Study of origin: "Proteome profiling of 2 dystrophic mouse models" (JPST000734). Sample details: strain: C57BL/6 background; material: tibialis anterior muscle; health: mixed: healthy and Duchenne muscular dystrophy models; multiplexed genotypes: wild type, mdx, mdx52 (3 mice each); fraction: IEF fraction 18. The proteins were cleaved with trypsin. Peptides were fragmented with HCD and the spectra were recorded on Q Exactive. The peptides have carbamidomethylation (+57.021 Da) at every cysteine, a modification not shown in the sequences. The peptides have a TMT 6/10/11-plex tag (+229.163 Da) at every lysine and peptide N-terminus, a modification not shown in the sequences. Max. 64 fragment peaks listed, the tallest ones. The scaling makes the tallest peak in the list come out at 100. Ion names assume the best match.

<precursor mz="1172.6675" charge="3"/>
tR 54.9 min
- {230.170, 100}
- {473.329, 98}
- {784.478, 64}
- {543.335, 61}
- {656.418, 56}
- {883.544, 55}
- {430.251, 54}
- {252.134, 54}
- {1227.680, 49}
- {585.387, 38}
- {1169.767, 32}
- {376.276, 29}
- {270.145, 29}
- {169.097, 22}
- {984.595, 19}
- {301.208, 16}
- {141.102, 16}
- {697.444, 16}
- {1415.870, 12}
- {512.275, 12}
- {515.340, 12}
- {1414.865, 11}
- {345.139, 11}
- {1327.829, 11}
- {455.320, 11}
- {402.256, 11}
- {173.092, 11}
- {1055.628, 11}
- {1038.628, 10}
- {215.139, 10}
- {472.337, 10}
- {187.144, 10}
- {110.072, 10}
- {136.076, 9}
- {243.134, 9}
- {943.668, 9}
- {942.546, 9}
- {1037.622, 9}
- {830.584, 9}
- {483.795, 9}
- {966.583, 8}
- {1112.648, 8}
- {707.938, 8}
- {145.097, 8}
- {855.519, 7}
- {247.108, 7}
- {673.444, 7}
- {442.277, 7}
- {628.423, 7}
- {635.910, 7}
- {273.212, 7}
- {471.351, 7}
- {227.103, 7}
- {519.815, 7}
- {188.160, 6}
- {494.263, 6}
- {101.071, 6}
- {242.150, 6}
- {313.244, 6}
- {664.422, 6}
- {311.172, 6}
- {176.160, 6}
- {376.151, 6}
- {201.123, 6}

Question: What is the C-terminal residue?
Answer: The residue is lysine (K).

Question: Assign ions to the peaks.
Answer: y_1 376.28; y_2 473.33; y_3 830.58; y_4 943.67; y_4^2 472.34; y_6 1169.77; y_6^2 585.39; y_7^2 635.91; y_8 1327.83; y_8^2 664.42; y_9 1414.87; y_9^2 707.94; b_1 301.21; b_2 430.25; b_3 543.34; b_4 656.42; b_5 784.48; b_6 883.54; b_7 984.60; b_8 1055.63; b_9 1112.65; b_10 1227.68; y_2-H2O 455.32; b_7-H2O 966.58; b_8-H2O 1037.62; a_1 273.21; a_2 402.26; a_3 515.34; a_4 628.42; int PA-CO 141.10; int TA-CO 145.10; int PA 169.10; int TA 173.09; int TL-CO 187.14; int VT 201.12; int TL 215.14; int PE 227.10; int IQ 242.15; int EL 243.13; int PAT-H2O 252.13; int PAT 270.15; int TAGD 345.14; int LK 471.35; int PATLE 512.28; int PELK 697.44; Imm-Q 101.07; Imm-Y 136.08; cleaved tag 230.17; b_8-H2O 13C 1038.63; y_9 13C 1415.87

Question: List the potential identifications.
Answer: AELIQVTAGDPATLEYTVSGTPELKPK
Conf.: 99%